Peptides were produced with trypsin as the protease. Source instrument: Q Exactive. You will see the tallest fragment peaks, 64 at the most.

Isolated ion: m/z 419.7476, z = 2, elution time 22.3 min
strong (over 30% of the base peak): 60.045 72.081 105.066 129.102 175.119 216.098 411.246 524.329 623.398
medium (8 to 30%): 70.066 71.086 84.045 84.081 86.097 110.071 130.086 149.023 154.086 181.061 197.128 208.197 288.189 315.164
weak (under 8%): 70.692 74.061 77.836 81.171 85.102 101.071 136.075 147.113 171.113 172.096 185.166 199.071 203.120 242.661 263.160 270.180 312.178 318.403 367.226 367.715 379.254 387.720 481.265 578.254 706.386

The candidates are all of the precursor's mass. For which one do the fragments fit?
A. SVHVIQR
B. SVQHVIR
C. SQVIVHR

SQVIVHR, labeled C. Matched b and y ions stand at 1 for A, 3 for B and 7 for C.

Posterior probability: 99%
Fragment annotation: y1+ at 175.119; y2+ at 312.178; y3+ at 411.246; y4+ at 524.329; y5+ at 623.398; b2+ at 216.098; b3+ at 315.164; y6-NH3++ at 367.715; b2-NH3+ at 199.071; a1+ at 60.045; immonium V at 72.081; immonium Q-NH3 at 84.045; immonium L/I at 86.097; immonium Q at 101.071; immonium H at 110.071